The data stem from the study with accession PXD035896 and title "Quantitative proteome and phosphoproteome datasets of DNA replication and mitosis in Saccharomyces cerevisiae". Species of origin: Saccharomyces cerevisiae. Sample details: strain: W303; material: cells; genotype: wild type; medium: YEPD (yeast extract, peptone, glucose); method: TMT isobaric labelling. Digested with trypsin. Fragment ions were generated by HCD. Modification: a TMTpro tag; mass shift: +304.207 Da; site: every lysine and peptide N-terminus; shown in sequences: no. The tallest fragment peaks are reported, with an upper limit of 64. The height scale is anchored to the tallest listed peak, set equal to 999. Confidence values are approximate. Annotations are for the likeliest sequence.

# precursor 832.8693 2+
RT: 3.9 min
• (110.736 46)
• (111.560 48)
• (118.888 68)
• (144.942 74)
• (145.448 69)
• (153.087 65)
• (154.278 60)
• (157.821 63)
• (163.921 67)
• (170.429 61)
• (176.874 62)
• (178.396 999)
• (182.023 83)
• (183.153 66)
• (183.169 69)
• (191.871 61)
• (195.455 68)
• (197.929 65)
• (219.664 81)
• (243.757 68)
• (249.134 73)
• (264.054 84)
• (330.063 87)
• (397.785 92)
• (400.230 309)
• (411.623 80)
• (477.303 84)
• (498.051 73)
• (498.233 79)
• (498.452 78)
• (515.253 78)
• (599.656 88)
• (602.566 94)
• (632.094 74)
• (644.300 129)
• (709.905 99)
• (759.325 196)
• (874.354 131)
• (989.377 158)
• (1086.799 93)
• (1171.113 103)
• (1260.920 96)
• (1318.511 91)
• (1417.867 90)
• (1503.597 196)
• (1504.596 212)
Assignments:
* 400.230 = y3
* 515.253 = y4
* 644.300 = y5
* 759.325 = y6
* 874.354 = y7
* 989.377 = y8
* 498.233 = y4-NH3
Shortlist:
#1 GQADDDDEDQPR	near certain, 99%
Explained intensity: 21% | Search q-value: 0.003 | Taxon: Saccharomyces cerevisiae | Neutral mass: 1663.724 Da | Order taken from the database: G1-D4, Q10-R12